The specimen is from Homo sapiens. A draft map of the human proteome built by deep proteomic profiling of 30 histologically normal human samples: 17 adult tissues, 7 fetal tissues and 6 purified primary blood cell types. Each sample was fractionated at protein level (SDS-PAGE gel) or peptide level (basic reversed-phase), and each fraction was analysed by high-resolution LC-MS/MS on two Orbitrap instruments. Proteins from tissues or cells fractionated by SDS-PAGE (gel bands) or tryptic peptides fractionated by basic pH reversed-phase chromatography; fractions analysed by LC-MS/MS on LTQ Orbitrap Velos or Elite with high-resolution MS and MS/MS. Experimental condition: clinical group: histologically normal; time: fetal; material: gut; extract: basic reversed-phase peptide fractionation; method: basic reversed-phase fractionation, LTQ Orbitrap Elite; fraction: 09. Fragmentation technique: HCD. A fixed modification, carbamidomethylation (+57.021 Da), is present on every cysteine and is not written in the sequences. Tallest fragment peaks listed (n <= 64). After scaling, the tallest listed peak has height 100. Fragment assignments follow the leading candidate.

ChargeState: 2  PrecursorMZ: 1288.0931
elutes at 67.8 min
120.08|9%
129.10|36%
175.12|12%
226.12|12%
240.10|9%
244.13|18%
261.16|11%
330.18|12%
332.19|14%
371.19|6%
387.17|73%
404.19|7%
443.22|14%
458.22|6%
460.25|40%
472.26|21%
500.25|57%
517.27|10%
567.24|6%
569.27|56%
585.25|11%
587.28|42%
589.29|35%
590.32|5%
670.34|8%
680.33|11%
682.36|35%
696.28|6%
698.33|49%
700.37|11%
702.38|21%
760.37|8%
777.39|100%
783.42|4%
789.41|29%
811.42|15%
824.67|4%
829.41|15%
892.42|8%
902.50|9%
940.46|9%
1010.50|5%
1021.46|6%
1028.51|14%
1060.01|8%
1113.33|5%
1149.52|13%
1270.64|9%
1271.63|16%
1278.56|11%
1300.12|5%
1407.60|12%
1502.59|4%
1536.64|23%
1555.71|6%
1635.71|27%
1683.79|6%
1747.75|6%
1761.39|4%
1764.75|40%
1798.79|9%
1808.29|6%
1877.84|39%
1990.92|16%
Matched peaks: [(175.12, "y1+ +R"), (404.19, "y3+ +ND"), (517.27, "y4+ +L"), (680.33, "y5+ +Y"), (777.39, "y6+ +P"), (892.42, "y7+ +D"), (1021.46, "y8+ +E"), (1149.52, "y9+ +Q"), (1278.56, "y10+ +E"), (1407.60, "y11+ +E"), (1536.64, "y12+ +E"), (1635.71, "y13+ +V"), (1764.75, "y14+ +E"), (1877.84, "y15+ +I"), (1990.92, "y16+ +I"), (1060.01, "y17++ +K"), (585.25, "b5+"), (698.33, "b6+ +I"), (811.42, "b7+ +I"), (940.46, "b8+ +E"), (1798.79, "b15+"), (387.17, "y3-NH3+"), (500.25, "y4-NH3+"), (760.37, "y6-NH3+"), (1747.75, "y14-NH3+"), (567.24, "b5-H2O+"), (670.34, "a6+"), (783.42, "a7+"), (244.13, "internal DK")]
Assignment: [Gln->pyro-Glu]-QETDKIIEVEEEQEDPYLNDR (0.99)
PTMs: cyclisation to pyroglutamate on the N-terminus | Molecular formula: C109H167N27O45 | Monoisotopic mass: 2574.1609 Da | Share of listed intensity explained: 53% | Taxon: Homo sapiens | Measured neutral mass: 2574.172 Da